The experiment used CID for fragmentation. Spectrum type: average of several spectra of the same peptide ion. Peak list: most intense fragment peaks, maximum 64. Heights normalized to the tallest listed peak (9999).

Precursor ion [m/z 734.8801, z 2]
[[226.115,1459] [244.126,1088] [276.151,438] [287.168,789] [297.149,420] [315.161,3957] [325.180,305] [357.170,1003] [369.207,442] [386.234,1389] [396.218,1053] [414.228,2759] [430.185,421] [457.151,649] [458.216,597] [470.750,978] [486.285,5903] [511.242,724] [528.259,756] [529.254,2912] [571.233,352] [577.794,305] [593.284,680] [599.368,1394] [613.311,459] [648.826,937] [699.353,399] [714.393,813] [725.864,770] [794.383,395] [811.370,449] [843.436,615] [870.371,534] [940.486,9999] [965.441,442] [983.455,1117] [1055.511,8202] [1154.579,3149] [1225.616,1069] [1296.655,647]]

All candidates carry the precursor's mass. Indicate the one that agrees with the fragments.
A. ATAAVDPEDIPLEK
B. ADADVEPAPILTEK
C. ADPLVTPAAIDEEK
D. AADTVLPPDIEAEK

A fits best. b and y ions that find a matching peak: 22 for A, 3 for B, 2 for C and 3 for D.

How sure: 0.99
What each peak is: y8 = 940.49 | y9 = 1055.51 | y4 = 486.29 | b4 = 315.16 | y10 = 1154.58 | b6 = 529.25 | b5 = 414.23 | b3-H2O = 226.12 | y5 = 599.37 | a5 = 386.23 | b10 = 983.46 | b3 = 244.13 | y11 = 1225.62 | b5-H2O = 396.22 | internal-AAVD = 357.17 | y8++ = 470.75 | y12++ = 648.83 | y6 = 714.39 | a4 = 287.17 | precursor-H2O++ = 725.86 | y9++ = 528.26 | b6-H2O = 511.24 | internal-DPED = 457.15 | y12 = 1296.66 | y7 = 843.44 | b9 = 870.37 | y11++ = 613.31 | b10-H2O = 965.44 | y2 = 276.15 | b4-H2O = 297.15 | y13++ = 699.35 | y10++ = 577.79